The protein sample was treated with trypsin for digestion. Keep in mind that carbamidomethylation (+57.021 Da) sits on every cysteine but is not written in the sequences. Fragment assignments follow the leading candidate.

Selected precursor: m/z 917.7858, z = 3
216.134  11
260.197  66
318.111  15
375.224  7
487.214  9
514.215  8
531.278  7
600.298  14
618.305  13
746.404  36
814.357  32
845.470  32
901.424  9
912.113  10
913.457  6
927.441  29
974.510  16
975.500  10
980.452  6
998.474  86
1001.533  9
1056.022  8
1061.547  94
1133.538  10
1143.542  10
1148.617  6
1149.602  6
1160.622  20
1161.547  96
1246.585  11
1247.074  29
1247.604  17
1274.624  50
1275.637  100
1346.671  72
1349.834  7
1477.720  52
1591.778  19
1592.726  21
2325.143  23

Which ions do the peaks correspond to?
260.197 = y2 +IK, 375.224 = y3 +D, 618.305 = y5 +QD, 746.404 = y6 +K, 845.470 = y7 +V, 974.510 = y8 +E, 1061.547 = y9 +S, 531.278 = y9^2+, 1160.622 = y10 +V, 1275.637 = y11 +D, 1346.671 = y12 +A, 1477.720 = y13 +M, 2325.143 = y21, 514.215 = b5, 814.357 = b8 +KGD, 927.441 = b9 +I, 998.474 = b10 +A, 1161.547 = b11 +Y, 1274.624 = b12 +L, 1246.585 = b23^2+, 600.298 = y5-H2O, 980.452 = b10-H2O, 1143.542 = b11-H2O, 912.113 = precursor-NH3^3+, 216.134 = int(SK), 318.111 = int(MAD), 487.214 = int(KQDD)

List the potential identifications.
[Gln->pyro-Glu]-QISDSKGDIAYLMADVSEVKQDDIK (99%)

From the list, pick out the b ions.
b5, b8, b9, b10, b11, b12 and b23.